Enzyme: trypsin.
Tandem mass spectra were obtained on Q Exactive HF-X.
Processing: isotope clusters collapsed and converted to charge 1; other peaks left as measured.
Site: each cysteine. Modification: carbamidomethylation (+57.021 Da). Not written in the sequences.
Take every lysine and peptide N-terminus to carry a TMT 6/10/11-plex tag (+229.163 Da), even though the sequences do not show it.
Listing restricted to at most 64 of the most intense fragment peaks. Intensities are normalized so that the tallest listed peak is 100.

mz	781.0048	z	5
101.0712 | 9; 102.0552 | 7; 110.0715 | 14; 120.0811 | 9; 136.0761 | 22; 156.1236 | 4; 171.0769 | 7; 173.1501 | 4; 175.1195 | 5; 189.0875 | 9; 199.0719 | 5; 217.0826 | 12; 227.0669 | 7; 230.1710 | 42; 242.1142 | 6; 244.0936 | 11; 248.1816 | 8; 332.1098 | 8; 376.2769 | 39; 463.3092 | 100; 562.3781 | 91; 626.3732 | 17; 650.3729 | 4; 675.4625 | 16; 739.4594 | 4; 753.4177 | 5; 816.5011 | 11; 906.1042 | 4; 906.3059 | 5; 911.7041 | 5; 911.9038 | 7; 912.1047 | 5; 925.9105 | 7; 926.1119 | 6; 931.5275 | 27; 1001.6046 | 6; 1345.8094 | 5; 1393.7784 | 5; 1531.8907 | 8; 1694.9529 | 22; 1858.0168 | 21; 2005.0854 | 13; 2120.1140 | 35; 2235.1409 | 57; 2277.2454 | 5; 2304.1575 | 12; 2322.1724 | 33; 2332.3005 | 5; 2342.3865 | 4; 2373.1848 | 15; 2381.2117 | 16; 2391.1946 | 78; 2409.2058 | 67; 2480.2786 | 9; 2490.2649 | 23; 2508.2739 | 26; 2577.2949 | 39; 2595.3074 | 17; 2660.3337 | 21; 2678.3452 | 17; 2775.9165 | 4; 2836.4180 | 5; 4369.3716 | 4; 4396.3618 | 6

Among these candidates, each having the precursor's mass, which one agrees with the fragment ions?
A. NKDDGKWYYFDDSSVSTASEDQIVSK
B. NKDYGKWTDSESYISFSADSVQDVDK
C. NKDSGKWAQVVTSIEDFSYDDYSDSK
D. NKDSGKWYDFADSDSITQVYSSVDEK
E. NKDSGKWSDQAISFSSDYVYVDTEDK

A.

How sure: 99%
Interpreted peaks: 376.2769 -> y1 | 463.3092 -> y2 | 562.3781 -> y3 | 675.4625 -> y4 | 816.5011 -> b3 | 931.5275 -> b4 | 1345.8094 -> b6 | 1531.8907 -> b7 | 1694.9529 -> b8 | 1858.0168 -> b9 | 2005.0854 -> b10 | 2120.1140 -> b11 | 2235.1409 -> b12 | 2322.1724 -> b13 | 2409.2058 -> b14 | 2508.2739 -> b15 | 2595.3074 -> b16 | 2304.1575 -> b13-H2O | 2391.1946 -> b14-H2O | 2490.2649 -> b15-H2O | 2577.2949 -> b16-H2O | 2678.3452 -> b17-H2O | 2836.4180 -> b19-H2O | 2381.2117 -> a14 | 2480.2786 -> a15 | 171.0769 -> int. ST-H2O | 189.0875 -> int. ST | 199.0719 -> int. SE-H2O | 217.0826 -> int. SE | 244.0936 -> int. DQ | 332.1098 -> int. SED | 101.0712 -> imm(Q) | 102.0552 -> imm(E) | 120.0811 -> imm(F) | 136.0761 -> imm(Y) | 230.1710 -> cleaved tag